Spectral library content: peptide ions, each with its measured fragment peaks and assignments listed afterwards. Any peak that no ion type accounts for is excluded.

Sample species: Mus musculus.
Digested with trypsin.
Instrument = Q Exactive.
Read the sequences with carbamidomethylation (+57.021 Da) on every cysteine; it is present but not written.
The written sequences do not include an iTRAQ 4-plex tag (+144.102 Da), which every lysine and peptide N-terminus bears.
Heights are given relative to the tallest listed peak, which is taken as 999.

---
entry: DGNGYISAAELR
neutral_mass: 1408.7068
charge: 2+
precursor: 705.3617
masses: [136.076,145.109,158.092,175.119,201.087,260.136,271.176,272.123,288.203,359.156,403.205,431.200,460.227,488.222,488.280,559.320,623.291,629.327,634.258,646.352,651.286,696.849,759.435,764.371,833.392,851.401,904.424,979.520,993.475,1076.530,1093.562,1122.520,1133.557,1150.585]
heights: [192,297,197,832,71,445,238,61,999,98,152,368,89,552,99,139,553,67,80,560,666,211,458,180,150,158,98,374,85,65,170,80,80,748]
ion: ["imm Y","intact tag","y1-NH3","y1","AE internal","b1","y2-NH3","AAE internal","y2","SAAE internal","a3","b3","a4","b4","y4","y5","a5","y6-NH3","b5-NH3","y6","b5","p-NH3^2","y7","b6","b7-H2O","b7","b8-H2O","y9","b9","y10-NH3","y10","b10","y11-NH3","y11"]
Chance of being right: 99%

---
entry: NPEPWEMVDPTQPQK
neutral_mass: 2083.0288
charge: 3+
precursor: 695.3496
masses: [101.071,102.055,104.053,145.109,159.092,171.113,181.097,185.092,199.108,213.087,226.118,227.103,230.113,256.144,258.667,259.152,284.139,291.215,296.124,309.155,314.135,324.155,327.166,346.143,401.263,402.246,413.181,419.274,421.746,442.193,457.253,485.248,516.326,544.222,582.300,626.374,627.358,639.277,644.384,740.383,745.433,758.318,768.376,770.318,824.475,825.463,842.485,869.432,897.423,957.512,1028.463,1242.558]
heights: [32,33,84,59,49,37,50,38,41,27,28,22,24,47,80,183,103,279,64,85,30,44,62,38,42,94,135,85,41,22,61,574,999,48,69,47,152,62,26,46,54,43,134,28,25,22,264,35,378,69,115,38]
ion: ["imm Q","imm E","imm M","intact tag","imm W","PT-CO internal","PT-H2O internal","DP-CO internal","PT internal","DP internal","QP internal","PE internal","TQ internal","PW-CO internal","y3^2","b1","PW internal","y1","DPT-H2O internal","PTQ-H2O internal","DPT internal","PEP internal","PTQ internal","MVD internal","y2-H2O","y2-NH3","EPW internal","y2","y6^2","DPTQ internal","a3","b3","y3","PWEM internal","b4","y4-H2O","y4-NH3","PEPWE internal","y4","a5","y5","PWEMVD internal","b5","PEPWEM internal","y6-H2O","y6-NH3","y6","a6","b6","y7","b7","b9"]
Chance of being right: 99%

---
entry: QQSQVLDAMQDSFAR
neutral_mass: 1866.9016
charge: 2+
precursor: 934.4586
masses: [101.071,120.081,145.109,158.092,175.119,216.098,229.118,229.129,235.108,244.093,245.173,246.156,260.106,273.168,300.155,313.113,315.166,331.124,344.156,373.233,376.198,393.224,401.226,460.262,462.246,470.249,480.256,488.259,578.255,588.322,595.284,598.307,599.291,616.318,687.388,698.357,715.387,723.344,828.468,854.381,925.420,925.943,943.497,1014.531,1023.422,1040.448,1153.532,1252.597,1363.634,1380.656,1467.692,1578.722,1595.739]
heights: [42,90,349,87,370,78,43,118,42,67,171,51,59,538,61,48,42,42,48,54,45,83,165,52,43,160,999,135,51,99,93,154,80,414,45,53,208,80,61,124,931,64,133,64,56,234,231,195,56,46,118,71,53]
ion: ["imm Q","imm F","intact tag","y1-NH3","y1","QS internal","LD internal","y2-NH3","SF internal","QD internal","a1","y2","MQ internal","b1","LDA internal","QDS-H2O internal","SQV internal","QDS internal","QSQ internal","a2","y3-NH3","y3","b2","a3","y4-H2O","b3-H2O","y4","b3","y5-NH3","a4","y5","b4-H2O","b4-NH3","b4","a5","b5-NH3","b5","y6","b6","y7","y8","p-NH3^2","b7","b8","y9-NH3","y9","y10","y11","y12-NH3","y12","y13","y14-NH3","y14"]
Chance of being right: 99%

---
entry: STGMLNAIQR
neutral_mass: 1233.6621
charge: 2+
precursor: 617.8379
masses: [145.108,158.092,175.119,204.145,232.141,286.151,303.177,390.210,487.300,493.255,521.250,714.427,819.414,902.489,1003.533]
heights: [771,186,999,102,143,164,195,140,133,105,167,134,137,198,377]
ion: ["intact tag","y1-NH3","y1","a1","b1","y2-NH3","y2","b3","y4","a4","b4","y6","b7","y8","y9"]
Chance of being right: 99%